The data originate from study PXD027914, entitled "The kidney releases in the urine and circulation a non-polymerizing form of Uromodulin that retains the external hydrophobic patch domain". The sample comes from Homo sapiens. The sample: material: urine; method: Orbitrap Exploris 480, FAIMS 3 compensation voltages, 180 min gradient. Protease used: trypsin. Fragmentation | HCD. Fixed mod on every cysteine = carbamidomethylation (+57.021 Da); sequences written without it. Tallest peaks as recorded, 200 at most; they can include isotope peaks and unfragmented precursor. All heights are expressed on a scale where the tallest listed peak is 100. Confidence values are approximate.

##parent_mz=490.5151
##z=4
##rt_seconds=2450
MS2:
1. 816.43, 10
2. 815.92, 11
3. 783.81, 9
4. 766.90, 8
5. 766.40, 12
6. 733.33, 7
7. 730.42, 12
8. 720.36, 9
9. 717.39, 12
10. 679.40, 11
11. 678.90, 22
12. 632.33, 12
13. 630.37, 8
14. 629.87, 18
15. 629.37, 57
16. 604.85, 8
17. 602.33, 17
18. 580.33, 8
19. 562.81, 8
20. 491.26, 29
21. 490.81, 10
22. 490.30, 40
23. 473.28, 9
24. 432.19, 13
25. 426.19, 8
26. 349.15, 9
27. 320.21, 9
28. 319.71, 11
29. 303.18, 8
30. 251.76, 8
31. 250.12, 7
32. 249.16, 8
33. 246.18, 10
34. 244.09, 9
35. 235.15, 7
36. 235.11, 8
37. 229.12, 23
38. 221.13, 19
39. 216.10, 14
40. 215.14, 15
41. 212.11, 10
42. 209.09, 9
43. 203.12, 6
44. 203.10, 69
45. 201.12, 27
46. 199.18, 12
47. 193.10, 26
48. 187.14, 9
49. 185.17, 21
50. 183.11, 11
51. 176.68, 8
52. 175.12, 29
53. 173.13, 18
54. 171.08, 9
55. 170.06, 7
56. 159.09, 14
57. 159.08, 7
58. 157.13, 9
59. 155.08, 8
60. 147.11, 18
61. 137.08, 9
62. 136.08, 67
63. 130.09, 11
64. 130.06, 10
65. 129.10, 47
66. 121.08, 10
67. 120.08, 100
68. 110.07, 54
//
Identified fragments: 175.12 -> y1 +R | 303.18 -> y3 +GA | 473.28 -> y5 +VA | 602.33 -> y6 +E | 730.42 -> y7 +K | 604.85 -> y11++ | 766.40 -> y14++ +ADH | 815.92 -> y15++ +V | 201.12 -> b2 +LS | 183.11 -> b2-H2O | 173.13 -> a2 | 110.07 -> imm(H) | 766.90 -> y14++ 13C | 816.43 -> y15++ 13C
Putative peptide: LSQVADHLDHIKEVAGAR
Assignment confidence: 99%
Close rivals: -
Monoisotopic mass: 1958.0334 Da | Precursor mass error: -1.1 ppm | Explained intensity: 20% | Bond coverage: 9 of 17 | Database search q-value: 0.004 | Source protein: Dipeptidase 1 (DPEP1, P16444) | Species: Homo sapiens | Stretches of unproven order: L1-S2, A5-H7, L8-I11, V14-A15, G16-A17